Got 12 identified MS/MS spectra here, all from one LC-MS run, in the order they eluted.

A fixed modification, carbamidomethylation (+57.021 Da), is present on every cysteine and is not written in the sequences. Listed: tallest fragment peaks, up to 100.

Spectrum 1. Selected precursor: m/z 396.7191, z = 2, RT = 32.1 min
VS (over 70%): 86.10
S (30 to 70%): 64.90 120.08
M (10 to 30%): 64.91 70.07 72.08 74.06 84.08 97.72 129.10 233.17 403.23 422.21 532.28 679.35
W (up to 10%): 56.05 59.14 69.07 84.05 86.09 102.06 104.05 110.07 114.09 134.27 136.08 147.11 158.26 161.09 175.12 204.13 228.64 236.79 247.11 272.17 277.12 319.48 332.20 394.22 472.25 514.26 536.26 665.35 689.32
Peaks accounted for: 84.05 (immonium E-H2O), 84.08 (immonium K-NH3), 86.10 (immonium L/I), 120.08 (immonium F), 129.10 (y1-H2O), 147.11 (y1), 204.13 (y2), 233.17 (a2), 277.12 (int(FE)), 332.20 (y3), 403.23 (y4), 514.26 (y5-H2O), 532.28 (y5), 679.35 (y6)
Best hit: IFEAQGK, confident
Elemental formula: C36H57N9O11; Share of listed intensity explained: 58%; Organism: Nematostella vectensis

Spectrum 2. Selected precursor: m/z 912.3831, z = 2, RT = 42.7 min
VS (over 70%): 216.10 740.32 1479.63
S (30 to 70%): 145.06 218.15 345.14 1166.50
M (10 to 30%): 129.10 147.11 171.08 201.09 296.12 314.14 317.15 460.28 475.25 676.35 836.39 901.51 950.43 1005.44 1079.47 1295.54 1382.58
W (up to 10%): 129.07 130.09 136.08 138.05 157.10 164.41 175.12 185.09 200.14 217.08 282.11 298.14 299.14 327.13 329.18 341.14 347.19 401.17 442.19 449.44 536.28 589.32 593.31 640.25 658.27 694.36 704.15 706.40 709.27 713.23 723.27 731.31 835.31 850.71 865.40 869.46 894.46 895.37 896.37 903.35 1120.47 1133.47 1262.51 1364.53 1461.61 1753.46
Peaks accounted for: 129.07 (int(GA)), 129.10 (y1-H2O), 130.09 (y1-NH3), 145.06 (b2), 147.11 (y1), 157.10 (int(PS-CO)), 185.09 (int(PS)), 200.14 (y2-H2O), 201.09 (int(AE)), 216.10 (b3), 217.08 (int(SE)), 218.15 (y2), 296.12 (int(EPS-H2O)), 298.14 (int(AEP)), 314.14 (int(EPS)), 317.15 (a4), 327.13 (b4-H2O), 329.18 (y3-H2O), 345.14 (b4), 347.19 (y3), 401.17 (int(PSES)), 442.19 (b5), 460.28 (y4), 589.32 (y5), 640.25 (b7-H2O), 658.27 (b7), 676.35 (y6), 731.31 (y13-H2O++), 740.32 (y13++), 836.39 (y7), 950.43 (y8), 1079.47 (y9), 1166.50 (y10), 1295.54 (y11), 1382.58 (y12), 1461.61 (y13-H2O), 1479.63 (y13)
Best hit: SGAEPSESENCSELEAK, fairly confident
Elemental formula: C71H114N20O34S; Share of listed intensity explained: 82%; Organism: Nematostella vectensis

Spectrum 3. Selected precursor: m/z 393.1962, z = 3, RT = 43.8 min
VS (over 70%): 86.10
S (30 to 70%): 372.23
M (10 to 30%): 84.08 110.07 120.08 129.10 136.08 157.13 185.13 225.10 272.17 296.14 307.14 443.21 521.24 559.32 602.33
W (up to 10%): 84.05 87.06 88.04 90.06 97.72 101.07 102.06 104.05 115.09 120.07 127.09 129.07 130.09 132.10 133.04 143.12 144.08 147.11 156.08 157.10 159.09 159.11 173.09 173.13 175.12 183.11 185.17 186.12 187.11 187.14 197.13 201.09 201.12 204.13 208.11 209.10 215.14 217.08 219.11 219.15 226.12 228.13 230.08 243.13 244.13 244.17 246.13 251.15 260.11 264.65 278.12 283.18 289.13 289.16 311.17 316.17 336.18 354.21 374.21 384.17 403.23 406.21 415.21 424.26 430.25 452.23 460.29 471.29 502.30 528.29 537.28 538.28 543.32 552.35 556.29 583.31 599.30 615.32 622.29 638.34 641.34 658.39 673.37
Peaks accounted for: 84.08 (immonium K-NH3), 86.10 (immonium L/I), 88.04 (immonium D), 110.07 (immonium H), 120.08 (immonium F), 129.10 (y1-H2O), 130.09 (y1-NH3), 133.04 (immonium C(cam)), 147.11 (y1), 187.14 (int(IT-CO)), 197.13 (int(IT-H2O)), 209.10 (int(HA)), 215.14 (int(IT)), 217.08 (int(TD)), 219.11 (int(AF)), 225.10 (b2), 260.11 (int(VC)), 278.12 (b3-H2O), 289.13 (y2-H2O), 296.14 (b3), 307.14 (y2), 406.21 (y3), 415.21 (a4), 443.21 (b4), 521.24 (y4), 528.29 (a5), 538.28 (b5-H2O), 556.29 (b5), 622.29 (y5)
Best hit: SHAFITDVCK, confident
Elemental formula: C51H80N14O16S; Share of listed intensity explained: 53%; Organism: Nematostella vectensis

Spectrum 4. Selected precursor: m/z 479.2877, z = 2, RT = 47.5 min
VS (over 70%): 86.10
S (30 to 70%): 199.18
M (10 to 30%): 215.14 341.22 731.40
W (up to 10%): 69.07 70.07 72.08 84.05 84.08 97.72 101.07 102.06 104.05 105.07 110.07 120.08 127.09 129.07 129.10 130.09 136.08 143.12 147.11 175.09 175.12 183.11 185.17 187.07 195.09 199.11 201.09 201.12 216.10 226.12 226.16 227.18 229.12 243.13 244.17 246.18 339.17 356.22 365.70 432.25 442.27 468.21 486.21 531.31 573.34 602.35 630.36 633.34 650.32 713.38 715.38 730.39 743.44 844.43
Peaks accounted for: 72.08 (immonium V), 84.05 (immonium E-H2O), 84.08 (immonium K-NH3), 86.10 (immonium L/I), 102.06 (immonium E), 129.10 (y1-H2O), 130.09 (y1-NH3), 147.11 (y1), 187.07 (int(GE)), 199.18 (a2), 201.09 (int(EA)), 201.12 (int(EV-CO)), 215.14 (int(IE-CO)), 227.18 (b2), 229.12 (int(EV)), 243.13 (int(IE)), 246.18 (y2), 356.22 (b3), 432.25 (y4), 531.31 (y5), 602.35 (y6), 713.38 (y7-H2O), 731.40 (y7)
Best hit: LIEAVGEVK, confident
Elemental formula: C43H76N10O14; Share of listed intensity explained: 64%; Organism: Nematostella vectensis

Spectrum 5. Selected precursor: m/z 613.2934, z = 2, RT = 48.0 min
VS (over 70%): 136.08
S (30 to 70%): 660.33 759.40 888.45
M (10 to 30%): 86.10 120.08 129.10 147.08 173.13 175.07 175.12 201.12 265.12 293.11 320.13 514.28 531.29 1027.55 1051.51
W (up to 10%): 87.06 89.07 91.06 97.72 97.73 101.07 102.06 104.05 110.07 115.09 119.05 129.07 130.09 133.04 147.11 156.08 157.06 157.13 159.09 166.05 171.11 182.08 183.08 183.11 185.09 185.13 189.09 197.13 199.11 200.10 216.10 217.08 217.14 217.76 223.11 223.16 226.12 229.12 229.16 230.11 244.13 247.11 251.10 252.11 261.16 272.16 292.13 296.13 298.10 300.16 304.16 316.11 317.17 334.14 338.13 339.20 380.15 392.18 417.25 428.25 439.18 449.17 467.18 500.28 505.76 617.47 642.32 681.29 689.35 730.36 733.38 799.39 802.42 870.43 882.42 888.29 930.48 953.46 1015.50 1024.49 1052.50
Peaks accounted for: 86.10 (immonium L/I), 87.06 (immonium N), 102.06 (immonium E), 136.08 (immonium Y), 147.08 (a2), 157.06 (b2-H2O), 175.07 (b2), 175.12 (y1), 201.12 (int(EV-CO)), 223.11 (int(SY-CO)), 229.12 (int(EV)), 251.10 (int(SY)), 265.12 (int(YE-CO)), 293.11 (int(YE)), 304.16 (y2), 320.13 (b3-H2O), 338.13 (b3), 380.15 (int(SYE)), 392.18 (int(YEV)), 417.25 (y3), 439.18 (a4), 449.17 (b4-H2O), 467.18 (b4), 531.29 (y4), 642.32 (y5-H2O), 660.33 (y5), 759.40 (y6), 888.45 (y7), 1051.51 (y8)
Best hit: SSYEVENLER, confident
Elemental formula: C51H80N14O21; Share of listed intensity explained: 62%

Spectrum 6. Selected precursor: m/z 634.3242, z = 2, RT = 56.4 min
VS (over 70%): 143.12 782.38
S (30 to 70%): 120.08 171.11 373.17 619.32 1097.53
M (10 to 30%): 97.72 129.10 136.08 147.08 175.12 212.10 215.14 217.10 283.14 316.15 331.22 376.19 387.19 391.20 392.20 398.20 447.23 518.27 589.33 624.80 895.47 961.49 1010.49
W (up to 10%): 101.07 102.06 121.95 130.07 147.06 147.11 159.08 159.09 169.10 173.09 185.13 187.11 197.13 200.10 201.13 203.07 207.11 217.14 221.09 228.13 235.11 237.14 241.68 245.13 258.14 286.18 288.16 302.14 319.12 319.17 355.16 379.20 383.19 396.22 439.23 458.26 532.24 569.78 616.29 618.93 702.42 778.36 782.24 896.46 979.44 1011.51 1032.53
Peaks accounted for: 136.08 (immonium Y), 143.12 (a2), 169.10 (int(VS-H2O)), 171.11 (b2), 173.09 (int(TA)), 175.12 (y1), 187.11 (int(VS)), 200.10 (int(AAG)), 203.07 (int(SD)), 245.13 (y2-NH3), 258.14 (b3), 302.14 (int(VSD)), 316.15 (int(SDI)), 319.17 (y3), 355.16 (b4-H2O), 373.17 (b4), 376.19 (y4), 439.23 (y9-H2O++), 447.23 (y5), 518.27 (y6), 619.32 (y7), 782.38 (y8), 895.47 (y9), 1010.49 (y10), 1097.53 (y11)
Best hit: AVSDIYTAAGGSR, confident
Elemental formula: C53H86N16O20; Share of listed intensity explained: 58%; Organism: Nematostella vectensis

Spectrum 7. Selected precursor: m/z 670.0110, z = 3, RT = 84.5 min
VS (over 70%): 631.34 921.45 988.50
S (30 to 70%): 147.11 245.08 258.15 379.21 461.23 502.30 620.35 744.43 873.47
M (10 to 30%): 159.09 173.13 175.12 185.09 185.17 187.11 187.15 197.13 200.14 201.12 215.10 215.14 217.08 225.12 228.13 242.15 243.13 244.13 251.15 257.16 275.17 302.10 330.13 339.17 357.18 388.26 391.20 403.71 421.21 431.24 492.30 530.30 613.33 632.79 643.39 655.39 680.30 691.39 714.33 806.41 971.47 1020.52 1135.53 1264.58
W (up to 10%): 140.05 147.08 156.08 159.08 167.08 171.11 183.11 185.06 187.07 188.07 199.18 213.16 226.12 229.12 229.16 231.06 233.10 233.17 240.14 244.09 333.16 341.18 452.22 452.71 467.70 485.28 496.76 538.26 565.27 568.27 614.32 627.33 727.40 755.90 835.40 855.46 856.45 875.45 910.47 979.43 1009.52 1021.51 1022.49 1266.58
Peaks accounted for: 147.11 (y1), 159.08 (int(AD-CO)), 187.07 (int(AD)), 187.11 (int(DV-CO)), 200.14 (int(NL-CO)), 215.10 (int(DV)), 215.14 (int(EL-CO)), 217.08 (int(DE-CO)), 225.12 (b2-NH3), 228.13 (int(NL)), 231.06 (int(DD)), 242.15 (b2), 243.13 (int(EL)), 244.09 (int(EN)), 245.08 (int(DE)), 251.15 (int(HL)), 257.16 (y2-H2O), 258.15 (y2-NH3), 275.17 (y2), 302.10 (int(ADD)), 330.13 (int(DDV)), 339.17 (int(LEN-H2O)), 357.18 (int(LEN)), 379.21 (b3), 388.26 (y3), 403.71 (b7++), 452.22 (b8-H2O++), 452.71 (b8-NH3++), 461.23 (b8++), 485.28 (y4-NH3), 492.30 (b4), 502.30 (y4), 568.27 (b10++), 613.33 (y5-H2O), 614.32 (y5-NH3), 620.35 (b5), 631.34 (y5), 632.79 (b11++), 691.39 (b6), 727.40 (y6-NH3), 744.43 (y6), 806.41 (b7), 855.46 (y7-H2O), 856.45 (y7-NH3), 873.47 (y7), 921.45 (b8), 971.47 (y8-NH3), 988.50 (y8), 1020.52 (b9), 1135.53 (b10), 1264.58 (b11)
Best hit: IQHLQADDVDELENLQK, confident
Elemental formula: C85H138N24O32; Share of listed intensity explained: 71%; Organism: Nematostella vectensis

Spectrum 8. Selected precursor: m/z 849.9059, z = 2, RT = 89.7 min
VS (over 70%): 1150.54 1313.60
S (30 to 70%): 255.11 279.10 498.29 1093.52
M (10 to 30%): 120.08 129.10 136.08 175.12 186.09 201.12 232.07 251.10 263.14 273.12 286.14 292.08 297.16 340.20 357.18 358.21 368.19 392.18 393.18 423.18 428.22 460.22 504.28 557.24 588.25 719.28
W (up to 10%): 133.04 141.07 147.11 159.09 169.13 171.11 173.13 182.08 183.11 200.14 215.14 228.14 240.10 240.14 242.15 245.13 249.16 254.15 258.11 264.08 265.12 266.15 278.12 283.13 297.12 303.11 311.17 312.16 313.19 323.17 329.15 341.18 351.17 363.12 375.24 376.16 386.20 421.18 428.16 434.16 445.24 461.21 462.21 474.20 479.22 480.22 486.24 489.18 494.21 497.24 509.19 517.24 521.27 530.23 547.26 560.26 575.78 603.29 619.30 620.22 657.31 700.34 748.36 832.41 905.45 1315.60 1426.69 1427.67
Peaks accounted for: 120.08 (immonium F), 136.08 (immonium Y), 173.13 (int(SI-CO)), 175.12 (y1), 183.11 (int(SI-H2O)), 186.09 (b3), 201.12 (int(SI)), 245.13 (a4), 255.11 (b4-H2O), 273.12 (b4), 358.21 (y3-NH3), 368.19 (b5-H2O), 375.24 (y3), 386.20 (b5), 504.28 (y4), 547.26 (y9++), 575.78 (y10++), 619.30 (y5), 657.31 (y11++), 748.36 (y6), 1093.52 (y9), 1150.54 (y10), 1313.60 (y11), 1426.69 (y12)
Best hit: GGASIYGPTFEDEVTR, confident
Elemental formula: C74H111N19O27; Share of listed intensity explained: 44%; Organism: Nematostella vectensis

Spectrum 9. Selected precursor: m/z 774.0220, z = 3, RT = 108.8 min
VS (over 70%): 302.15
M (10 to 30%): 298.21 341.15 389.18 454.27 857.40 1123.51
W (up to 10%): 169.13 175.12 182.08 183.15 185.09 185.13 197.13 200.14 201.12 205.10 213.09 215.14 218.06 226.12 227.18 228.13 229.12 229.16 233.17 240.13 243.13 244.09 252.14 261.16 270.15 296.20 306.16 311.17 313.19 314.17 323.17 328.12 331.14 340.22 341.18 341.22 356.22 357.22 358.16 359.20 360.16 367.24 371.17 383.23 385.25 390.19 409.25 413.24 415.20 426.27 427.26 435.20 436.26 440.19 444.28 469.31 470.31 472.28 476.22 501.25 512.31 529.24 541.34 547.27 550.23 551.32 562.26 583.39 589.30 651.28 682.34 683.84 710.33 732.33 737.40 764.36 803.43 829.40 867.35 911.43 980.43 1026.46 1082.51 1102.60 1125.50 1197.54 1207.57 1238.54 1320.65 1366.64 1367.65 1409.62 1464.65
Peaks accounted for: 175.12 (y1), 306.16 (y2), 435.20 (y3), 547.27 (b4), 550.23 (y4), 562.26 (y9++), 651.28 (y5), 682.34 (a5), 710.33 (b5), 732.33 (y12++), 764.36 (y6), 829.40 (a6), 857.40 (b6), 911.43 (y7), 1026.46 (y8), 1082.51 (b8), 1123.51 (y9), 1197.54 (b9), 1238.54 (y10), 1409.62 (b11)
Best hit: FRENYFPQDPDFITDEMR, confident
Elemental formula: C104H146N26O33S; Share of listed intensity explained: 21%; Organism: Nematostella vectensis

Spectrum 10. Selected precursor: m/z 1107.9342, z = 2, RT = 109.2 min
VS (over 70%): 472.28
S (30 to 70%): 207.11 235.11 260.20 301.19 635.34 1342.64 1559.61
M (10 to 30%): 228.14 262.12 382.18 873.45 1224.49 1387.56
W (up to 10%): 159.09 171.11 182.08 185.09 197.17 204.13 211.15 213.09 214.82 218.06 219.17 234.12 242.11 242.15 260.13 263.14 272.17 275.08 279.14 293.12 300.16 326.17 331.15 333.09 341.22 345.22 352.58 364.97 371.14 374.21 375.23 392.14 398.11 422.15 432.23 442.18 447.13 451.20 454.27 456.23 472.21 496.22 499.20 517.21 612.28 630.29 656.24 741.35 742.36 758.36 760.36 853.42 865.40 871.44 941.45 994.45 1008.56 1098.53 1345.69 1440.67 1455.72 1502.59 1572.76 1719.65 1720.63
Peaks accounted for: 185.09 (int(PD-CO)), 207.11 (a2), 213.09 (int(PD)), 218.06 (int(CG)), 234.12 (int(FN-CO)), 235.11 (b2), 260.20 (y2), 262.12 (int(FN)), 275.08 (int(NC)), 326.17 (int(PDL)), 333.09 (int(CGD)), 375.23 (y3), 382.18 (b3), 422.15 (int(FNC)), 447.13 (int(NCGD)), 454.27 (y4-H2O), 472.28 (y4), 496.22 (b4), 635.34 (y5), 865.40 (y7), 994.45 (y8), 1224.49 (y10), 1387.56 (y11), 1502.59 (y12), 1559.61 (y13), 1719.65 (y14)
Best hit: SFFNCGDYDDEDDYPDLK, confident
Elemental formula: C96H127N21O38S; Share of listed intensity explained: 54%; Organism: Nematostella vectensis

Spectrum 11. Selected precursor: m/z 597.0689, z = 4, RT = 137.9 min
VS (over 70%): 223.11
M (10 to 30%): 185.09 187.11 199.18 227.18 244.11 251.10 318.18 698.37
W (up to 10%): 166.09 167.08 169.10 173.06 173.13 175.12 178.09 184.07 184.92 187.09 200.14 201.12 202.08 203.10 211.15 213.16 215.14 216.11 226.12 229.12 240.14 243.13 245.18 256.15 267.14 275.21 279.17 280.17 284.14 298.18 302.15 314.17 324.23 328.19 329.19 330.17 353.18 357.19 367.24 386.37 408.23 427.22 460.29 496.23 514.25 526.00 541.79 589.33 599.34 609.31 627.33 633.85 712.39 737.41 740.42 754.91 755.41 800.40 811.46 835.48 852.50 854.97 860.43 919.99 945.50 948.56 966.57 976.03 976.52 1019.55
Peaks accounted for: 223.11 (a2), 251.10 (b2), 275.21 (y2), 280.17 (int(PSL-H2O)), 298.18 (int(PSL)), 314.17 (int(IEA)), 330.17 (int(SLE)), 427.22 (int(PSLE)), 460.29 (y4), 514.25 (int(PSLES)), 541.79 (y9++), 589.33 (y5), 627.33 (int(PSLESL)), 633.85 (y11++), 698.37 (y12++), 712.39 (y19+++), 754.91 (y13++), 755.41 (y13++ 13C), 811.46 (y14++), 854.97 (y15++), 945.50 (y8), 976.03 (y17++), 1019.55 (y18++)
Best hit: SYPSLESLIEAIHQDIENAKK, confident
Elemental formula: C105H169N27O36; Share of listed intensity explained: 46%; Organism: Nematostella vectensis

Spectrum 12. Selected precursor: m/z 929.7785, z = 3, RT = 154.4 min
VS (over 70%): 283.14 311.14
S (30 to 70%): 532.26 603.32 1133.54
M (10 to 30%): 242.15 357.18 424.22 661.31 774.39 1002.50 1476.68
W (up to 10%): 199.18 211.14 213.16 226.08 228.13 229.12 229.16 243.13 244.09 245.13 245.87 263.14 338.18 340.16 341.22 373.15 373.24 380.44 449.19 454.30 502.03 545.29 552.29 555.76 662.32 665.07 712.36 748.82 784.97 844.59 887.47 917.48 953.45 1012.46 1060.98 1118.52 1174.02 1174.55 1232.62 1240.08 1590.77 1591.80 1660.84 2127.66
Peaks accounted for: 229.12 (int(LD)), 242.15 (int(LQ)), 243.13 (int(LE)), 244.09 (int(QD)), 283.14 (a2), 311.14 (b2), 338.18 (y2), 357.18 (int(LQD)), 424.22 (b3), 532.26 (y4), 661.31 (y5), 774.39 (y6), 887.47 (y7), 953.45 (y17++), 1002.50 (y8), 1118.52 (y20++), 1133.54 (y9), 1174.02 (y21-NH3++), 1232.62 (y10), 1476.68 (y12)
Best hit: FYLQDSQSASALDEVMDLLEGHYR, confident
Elemental formula: C122H183N31O42S; Share of listed intensity explained: 64%; Organism: Nematostella vectensis

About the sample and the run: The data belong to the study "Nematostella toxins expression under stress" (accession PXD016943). Species: Nematostella vectensis. Sample conditions: material: whole polyps (3 females pooled); strain: North Carolina population; treatment: control (20 °C, normal conditions). The sample was digested using trypsin. MS instrument: Q Exactive | fragmentation: HCD.